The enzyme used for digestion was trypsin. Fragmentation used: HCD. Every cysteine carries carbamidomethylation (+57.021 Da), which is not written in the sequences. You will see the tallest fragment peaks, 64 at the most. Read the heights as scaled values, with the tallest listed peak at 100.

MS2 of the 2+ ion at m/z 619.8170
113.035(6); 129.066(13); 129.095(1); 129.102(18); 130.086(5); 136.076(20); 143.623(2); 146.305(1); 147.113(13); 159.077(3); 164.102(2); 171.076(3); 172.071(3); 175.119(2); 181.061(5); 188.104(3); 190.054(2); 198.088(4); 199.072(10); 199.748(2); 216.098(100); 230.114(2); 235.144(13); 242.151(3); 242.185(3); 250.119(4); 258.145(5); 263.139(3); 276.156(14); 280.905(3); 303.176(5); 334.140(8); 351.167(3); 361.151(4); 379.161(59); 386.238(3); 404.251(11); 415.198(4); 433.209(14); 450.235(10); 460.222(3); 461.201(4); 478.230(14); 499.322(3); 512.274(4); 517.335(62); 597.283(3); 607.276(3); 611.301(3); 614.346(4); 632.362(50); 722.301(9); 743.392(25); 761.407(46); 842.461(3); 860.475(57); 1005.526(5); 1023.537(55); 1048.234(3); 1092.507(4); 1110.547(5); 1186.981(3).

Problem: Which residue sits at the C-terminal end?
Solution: K (lysine).

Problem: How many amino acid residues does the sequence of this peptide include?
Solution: It has 10 residues.

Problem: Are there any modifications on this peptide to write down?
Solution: Yes, report deamidation on N6.

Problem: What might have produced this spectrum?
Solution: TNYVEN(deam)LKEK
Conf.: 0.99
Next best: none in contention

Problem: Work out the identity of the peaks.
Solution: y1 at 147.113, y2 at 276.156, y3 at 404.251, y4 at 517.335, y5 at 632.362, y6 at 761.407, y7 at 860.475, y8 at 1023.537, y8^2+ at 512.274, b2 at 216.098, b3 at 379.161, b4 at 478.230, b5 at 607.276, b6 at 722.301, y1-H2O at 129.102, y1-NH3 at 130.086, y2-H2O at 258.145, y3-H2O at 386.238, y4-H2O at 499.322, y5-H2O at 614.346, y6-H2O at 743.392, y7-H2O at 842.461, y8-H2O at 1005.526, b2-H2O at 198.088, b2-NH3 at 199.072, b3-H2O at 361.151, b4-H2O at 460.222, b4-NH3 at 461.201, a2 at 188.104, a3 at 351.167, a4 at 450.235, p-NH3^2+ at 611.301, YV-CO internal at 235.144, LK internal at 242.185, YV internal at 263.139, imm Y at 136.076

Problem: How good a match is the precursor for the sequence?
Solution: The calculated value is m/z 619.8168, and the resulting error is +0.3 ppm.